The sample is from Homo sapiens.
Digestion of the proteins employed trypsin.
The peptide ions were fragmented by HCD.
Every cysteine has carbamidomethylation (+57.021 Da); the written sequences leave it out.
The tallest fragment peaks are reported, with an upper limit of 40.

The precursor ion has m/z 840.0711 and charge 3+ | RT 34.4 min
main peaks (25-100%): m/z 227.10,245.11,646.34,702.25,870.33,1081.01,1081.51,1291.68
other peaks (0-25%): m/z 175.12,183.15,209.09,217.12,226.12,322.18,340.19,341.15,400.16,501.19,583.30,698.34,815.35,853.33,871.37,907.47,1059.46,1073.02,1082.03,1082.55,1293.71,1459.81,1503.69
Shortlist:
* (ac)-TTLPQDCSNPAPLSSPLNGVHDR, 0.90
Theoretical neutral mass: 2517.1918 Da; Share of listed intensity explained: 71%; Bond coverage: 8 of 22; Protein's organism: Homo sapiens; Neutral mass: 2517.191 Da
Fragment matches: 1291.68 (y12), 1081.51 (y20²⁺ iso1), 227.10 (b2-H2O), 1081.01 (y20²⁺), 702.25 (int. PQDCSN), 646.34 (y12²⁺), 245.11 (b2), 907.47 (y8), 340.19 (b3-H2O), 217.12 (a2), 583.30 (b5), 341.15 (int. PQD), 226.12 (int. PQ), 175.12 (y1), 698.34 (b6), 1059.46 (b9)